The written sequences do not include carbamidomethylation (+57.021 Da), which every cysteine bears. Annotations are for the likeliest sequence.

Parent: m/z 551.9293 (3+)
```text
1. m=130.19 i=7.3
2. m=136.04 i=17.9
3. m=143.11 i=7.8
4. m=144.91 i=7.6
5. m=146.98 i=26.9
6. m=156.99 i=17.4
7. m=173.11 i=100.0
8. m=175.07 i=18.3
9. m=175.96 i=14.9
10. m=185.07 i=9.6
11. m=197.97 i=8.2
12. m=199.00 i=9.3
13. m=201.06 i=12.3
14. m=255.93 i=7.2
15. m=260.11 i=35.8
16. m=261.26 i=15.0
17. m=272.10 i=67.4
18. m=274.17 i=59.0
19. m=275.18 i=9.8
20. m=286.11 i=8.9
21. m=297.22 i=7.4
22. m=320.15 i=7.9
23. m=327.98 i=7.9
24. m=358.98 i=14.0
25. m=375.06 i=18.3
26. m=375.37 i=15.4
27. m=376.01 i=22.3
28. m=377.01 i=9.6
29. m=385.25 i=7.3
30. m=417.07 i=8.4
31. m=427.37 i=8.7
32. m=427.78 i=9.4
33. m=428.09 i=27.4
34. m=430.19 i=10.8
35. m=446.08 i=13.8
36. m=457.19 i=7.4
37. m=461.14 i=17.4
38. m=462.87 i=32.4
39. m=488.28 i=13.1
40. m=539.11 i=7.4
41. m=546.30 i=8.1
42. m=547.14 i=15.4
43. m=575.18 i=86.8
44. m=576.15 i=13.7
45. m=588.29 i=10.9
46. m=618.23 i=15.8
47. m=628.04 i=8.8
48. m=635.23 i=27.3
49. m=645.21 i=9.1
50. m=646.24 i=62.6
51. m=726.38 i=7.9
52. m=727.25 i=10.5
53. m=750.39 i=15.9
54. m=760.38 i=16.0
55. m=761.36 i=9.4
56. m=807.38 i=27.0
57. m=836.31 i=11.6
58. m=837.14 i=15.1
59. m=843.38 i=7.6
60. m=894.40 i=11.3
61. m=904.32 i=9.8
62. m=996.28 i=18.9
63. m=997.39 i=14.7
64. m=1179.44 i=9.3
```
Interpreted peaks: y1 +K 146.98, y2 +L 260.11, y3 +D 375.06, y4 +L 488.28, y5 +F 635.23, y6 +D 750.39, y7 +G 807.38, y8 +S 894.40, b2 +RN(deam) 272.10, b3 +S 358.98, b4 +S 446.08, b5 +E 575.18, b6 +A 646.24, b7 +N 760.38, b9 +SG 904.32, y1-17 130.19, b4-18 428.09, a6 or y5-17 618.23, b5 isotope 576.15, b7 isotope 761.36
Possible sequences: {"RN(deam)SSEANSGDFLDLK": "secure, 98%"}
Chemical formula: C68H108N20O28
Calculated monoisotopic mass: 1652.7642 Da
Explained intensity: 44%
Bond coverage: 13 of 14
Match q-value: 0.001
Observed mass: 1652.766 Da

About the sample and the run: The digest was prepared with trypsin. The peptide ions were fragmented by HCD. MS2 resolution: low (0.5 m/z tolerance).